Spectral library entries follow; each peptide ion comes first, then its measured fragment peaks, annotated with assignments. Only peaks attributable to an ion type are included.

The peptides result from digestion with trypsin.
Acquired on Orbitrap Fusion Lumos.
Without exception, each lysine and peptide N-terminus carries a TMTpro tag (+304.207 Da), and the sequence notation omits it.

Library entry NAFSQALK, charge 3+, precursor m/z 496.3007
m/z 120.080 intensity 39 assignment imm(F)
m/z 216.097 intensity 10 assignment internal SQ
m/z 217.096 intensity 3 assignment internal FS-H2O
m/z 235.106 intensity 1 assignment internal FS
m/z 282.705 intensity 2 assignment y2++
m/z 287.134 intensity 3 assignment internal SQA
m/z 305.214 intensity 4 assignment whole tag
m/z 419.256 intensity 25 assignment b1+
m/z 451.319 intensity 74 assignment y1+
m/z 462.298 intensity 10 assignment a2+
m/z 490.293 intensity 100 assignment b2+
m/z 564.403 intensity 48 assignment y2+
m/z 609.366 intensity 10 assignment a3+
m/z 635.440 intensity 22 assignment y3+
m/z 637.362 intensity 41 assignment b3+
m/z 696.398 intensity 2 assignment a4+
m/z 706.383 intensity 16 assignment b4-H2O+
m/z 724.393 intensity 16 assignment b4+
m/z 746.472 intensity 4 assignment y4-NH3+
m/z 763.499 intensity 2 assignment y4+
m/z 824.456 intensity 2 assignment a5+
m/z 852.452 intensity 9 assignment b5+
m/z 923.489 intensity 5 assignment b6+
Certainty: secure, 99%

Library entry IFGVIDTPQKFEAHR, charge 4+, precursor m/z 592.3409
m/z 120.081 intensity 7 assignment imm(F)
m/z 175.119 intensity 8 assignment y1+
m/z 217.082 intensity 3 assignment internal DT
m/z 226.118 intensity 3 assignment internal PQ
m/z 229.118 intensity 11 assignment internal ID
m/z 305.214 intensity 8 assignment whole tag
m/z 312.178 intensity 3 assignment y2+
m/z 383.214 intensity 11 assignment y3+
m/z 390.303 intensity 9 assignment a1+
m/z 418.298 intensity 37 assignment b1+
m/z 439.584 intensity 16 assignment y8+++
m/z 512.258 intensity 6 assignment y4+
m/z 546.316 intensity 16 assignment y6++
m/z 565.366 intensity 18 assignment b2+
m/z 610.346 intensity 16 assignment y7++
m/z 622.388 intensity 100 assignment b3+
m/z 650.362 intensity 5 assignment y14+++
m/z 658.873 intensity 66 assignment y8++
m/z 659.321 intensity 10 assignment y5+
m/z 693.460 intensity 20 assignment a4+
m/z 700.885 intensity 4 assignment y9-NH3++
m/z 709.396 intensity 31 assignment y9++
m/z 721.456 intensity 74 assignment b4+
m/z 757.905 intensity 10 assignment y10-H2O++
m/z 766.909 intensity 45 assignment y10++
m/z 814.448 intensity 5 assignment y11-H2O++
m/z 814.946 intensity 5 assignment y11-NH3++
m/z 823.451 intensity 15 assignment y11++
m/z 834.541 intensity 7 assignment b5+
m/z 934.529 intensity 2 assignment internal PQKFE
m/z 949.567 intensity 12 assignment b6+
m/z 1316.741 intensity 2 assignment y8+
Certainty: secure, 99%

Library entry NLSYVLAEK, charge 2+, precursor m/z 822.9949
m/z 305.214 intensity 20 assignment whole tag
m/z 391.262 intensity 8 assignment a1+
m/z 419.256 intensity 70 assignment b1+
m/z 451.319 intensity 58 assignment y1+
m/z 504.345 intensity 27 assignment a2+
m/z 532.340 intensity 50 assignment b2+
m/z 562.350 intensity 6 assignment y2-H2O+
m/z 580.362 intensity 49 assignment y2+
m/z 601.362 intensity 9 assignment b3-H2O+
m/z 619.373 intensity 47 assignment b3+
m/z 651.398 intensity 63 assignment y3+
m/z 754.439 intensity 22 assignment a4+
m/z 782.435 intensity 64 assignment b4+
m/z 813.991 intensity 18 assignment precursor-H2O++
m/z 814.482 intensity 15 assignment precursor-NH3++
m/z 853.506 intensity 13 assignment a5+
m/z 863.552 intensity 26 assignment y5+
m/z 881.504 intensity 100 assignment b5+
m/z 994.587 intensity 60 assignment b6+
m/z 1026.614 intensity 22 assignment y6+
m/z 1065.626 intensity 31 assignment b7+
m/z 1113.645 intensity 22 assignment y7+
m/z 1194.669 intensity 28 assignment b8+
m/z 1226.730 intensity 14 assignment y8+
Certainty: secure, 99%

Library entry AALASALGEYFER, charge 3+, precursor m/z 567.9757
m/z 120.081 intensity 3 assignment imm(F)
m/z 136.075 intensity 6 assignment imm(Y)
m/z 175.118 intensity 12 assignment y1+
m/z 277.117 intensity 2 assignment internal FE
m/z 287.134 intensity 4 assignment y2-NH3+
m/z 300.155 intensity 3 assignment internal LGE
m/z 304.161 intensity 4 assignment y2+
m/z 348.257 intensity 4 assignment a1+
m/z 350.133 intensity 7 assignment internal GEY
m/z 376.250 intensity 11 assignment b1+
m/z 434.203 intensity 4 assignment y3-NH3+
m/z 447.287 intensity 57 assignment b2+
m/z 451.229 intensity 8 assignment y3+
m/z 532.379 intensity 5 assignment a3+
m/z 560.371 intensity 64 assignment b3+
m/z 614.290 intensity 27 assignment y4+
m/z 631.408 intensity 32 assignment b4+
m/z 700.430 intensity 46 assignment b5-H2O+
m/z 718.440 intensity 21 assignment b5+
m/z 725.324 intensity 4 assignment y5-H2O+
m/z 743.331 intensity 16 assignment y5+
m/z 761.484 intensity 4 assignment a6+
m/z 771.466 intensity 14 assignment b6-H2O+
m/z 782.342 intensity 3 assignment y6-H2O+
m/z 789.477 intensity 21 assignment b6+
m/z 800.355 intensity 100 assignment y6+
m/z 913.437 intensity 32 assignment y7+
m/z 984.471 intensity 10 assignment y8+
m/z 1071.511 intensity 6 assignment y9+
m/z 1142.537 intensity 3 assignment y10+
Certainty: secure, 99%

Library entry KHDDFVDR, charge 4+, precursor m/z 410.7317
m/z 110.071 intensity 71 assignment imm(H)
m/z 175.119 intensity 57 assignment y1+
m/z 253.093 intensity 8 assignment internal HD
m/z 273.119 intensity 16 assignment y2-NH3+
m/z 290.146 intensity 25 assignment y2+
m/z 292.197 intensity 10 assignment b2+++
m/z 305.215 intensity 56 assignment whole tag
m/z 330.539 intensity 30 assignment b3+++
m/z 368.881 intensity 64 assignment b4+++
m/z 369.261 intensity 100 assignment b1++
m/z 389.213 intensity 33 assignment y3+
m/z 437.792 intensity 19 assignment b2++
m/z 452.200 intensity 13 assignment y7++
m/z 536.282 intensity 53 assignment y4+
m/z 552.819 intensity 13 assignment b4++
m/z 626.346 intensity 5 assignment b5++
m/z 651.310 intensity 37 assignment y5+
m/z 766.336 intensity 40 assignment y6+
m/z 903.398 intensity 12 assignment y7+
Certainty: secure, 99%

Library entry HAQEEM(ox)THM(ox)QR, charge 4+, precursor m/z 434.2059
m/z 110.071 intensity 52 assignment imm(H)
m/z 175.118 intensity 20 assignment y1+
m/z 221.640 intensity 100 assignment b1++
m/z 257.159 intensity 19 assignment b2++
m/z 294.140 intensity 27 assignment y4++
m/z 305.215 intensity 24 assignment whole tag
m/z 321.189 intensity 45 assignment b3++
m/z 385.710 intensity 47 assignment b4++
m/z 386.215 intensity 59 assignment y3-CH4SO+
m/z 414.277 intensity 17 assignment a1+
m/z 418.206 intensity 29 assignment precursor-CH4SO++++
m/z 442.272 intensity 75 assignment b1+
m/z 450.231 intensity 24 assignment b5++
m/z 513.309 intensity 16 assignment b2+
m/z 523.273 intensity 22 assignment y4-CH4SO+
m/z 587.270 intensity 19 assignment y4+
m/z 624.319 intensity 18 assignment y5-CH4SO+
Certainty: secure, 99%